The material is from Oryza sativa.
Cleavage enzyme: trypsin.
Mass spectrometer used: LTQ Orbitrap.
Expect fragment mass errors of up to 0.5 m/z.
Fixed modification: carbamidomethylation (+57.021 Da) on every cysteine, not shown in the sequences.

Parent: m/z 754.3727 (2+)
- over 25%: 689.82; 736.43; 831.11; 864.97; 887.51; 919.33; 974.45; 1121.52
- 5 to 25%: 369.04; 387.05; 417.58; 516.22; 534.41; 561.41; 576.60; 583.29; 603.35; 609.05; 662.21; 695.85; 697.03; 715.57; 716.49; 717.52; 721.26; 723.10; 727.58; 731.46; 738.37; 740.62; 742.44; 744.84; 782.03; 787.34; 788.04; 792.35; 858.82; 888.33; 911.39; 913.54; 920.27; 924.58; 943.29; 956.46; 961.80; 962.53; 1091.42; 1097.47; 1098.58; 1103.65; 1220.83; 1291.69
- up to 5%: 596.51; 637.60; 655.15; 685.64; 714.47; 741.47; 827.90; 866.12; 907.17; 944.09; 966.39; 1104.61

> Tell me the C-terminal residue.
R = arginine.

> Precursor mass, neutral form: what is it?
The expression (m/z − 1.00728) × 2 evaluates to 1506.731 Da.

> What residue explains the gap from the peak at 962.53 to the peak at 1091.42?
The spacing comes out at 128.89. That corresponds to glutamate (E), residue mass 129.04.

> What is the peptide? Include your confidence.
* ESAVFSGNLGELER (99%)

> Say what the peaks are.
417.58  y3
516.22  b5-H2O
534.41  b5
561.41  y10++
603.35  y5 or b6-H2O
689.82  y13++
716.49  y6
792.35  b8
887.51  y8
956.46  y9-H2O
962.53  b10
974.45  y9
1091.42  b11
1103.65  y10-H2O
1121.52  y10
1291.69  y12

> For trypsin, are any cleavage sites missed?
Count: 0.

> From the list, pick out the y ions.
y3, y6, y8, y9, y10, y12 and y13.

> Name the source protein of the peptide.
1,3-beta-glucan synthase (OJ1263H11.9, Q8H046), residues 144 to 157 (not unique: other genes encoding it, 1).